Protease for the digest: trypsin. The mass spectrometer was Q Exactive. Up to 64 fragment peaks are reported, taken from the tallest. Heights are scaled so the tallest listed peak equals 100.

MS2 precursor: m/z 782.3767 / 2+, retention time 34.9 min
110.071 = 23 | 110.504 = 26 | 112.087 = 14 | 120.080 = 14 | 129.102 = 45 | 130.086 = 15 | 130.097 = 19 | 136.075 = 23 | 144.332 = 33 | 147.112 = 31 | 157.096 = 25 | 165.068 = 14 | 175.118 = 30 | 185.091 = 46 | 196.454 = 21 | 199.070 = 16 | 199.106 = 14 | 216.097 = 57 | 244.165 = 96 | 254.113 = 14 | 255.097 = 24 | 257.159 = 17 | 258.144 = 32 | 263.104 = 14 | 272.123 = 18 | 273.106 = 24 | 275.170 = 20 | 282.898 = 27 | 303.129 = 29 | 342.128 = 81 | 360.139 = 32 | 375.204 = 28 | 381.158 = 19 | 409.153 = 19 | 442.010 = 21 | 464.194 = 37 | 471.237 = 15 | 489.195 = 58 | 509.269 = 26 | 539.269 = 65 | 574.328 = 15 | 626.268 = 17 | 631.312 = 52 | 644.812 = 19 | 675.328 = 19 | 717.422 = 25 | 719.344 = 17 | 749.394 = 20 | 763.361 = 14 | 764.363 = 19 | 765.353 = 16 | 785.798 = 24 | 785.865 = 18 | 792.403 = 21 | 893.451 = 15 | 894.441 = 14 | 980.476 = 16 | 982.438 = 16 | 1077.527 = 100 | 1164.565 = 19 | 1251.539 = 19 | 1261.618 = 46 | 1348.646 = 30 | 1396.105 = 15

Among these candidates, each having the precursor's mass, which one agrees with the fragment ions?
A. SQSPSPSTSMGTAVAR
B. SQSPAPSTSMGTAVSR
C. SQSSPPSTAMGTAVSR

(A)

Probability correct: 0.99
Identified fragments:
| m/z | ion |
|---|---|
| 175.118 | y1+ |
| 574.328 | y6+ |
| 792.403 | y8+ |
| 893.451 | y9+ |
| 980.476 | y10+ |
| 1077.527 | y11+ |
| 539.269 | y11++ |
| 1164.565 | y12+ |
| 1261.618 | y13+ |
| 631.312 | y13++ |
| 1348.646 | y14+ |
| 216.097 | b2+ |
| 303.129 | b3+ |
| 199.070 | b2-NH3+ |
| 254.113 | int. SPS-H2O |
| 272.123 | int. SPS |
| 112.087 | immonium R-NH3 |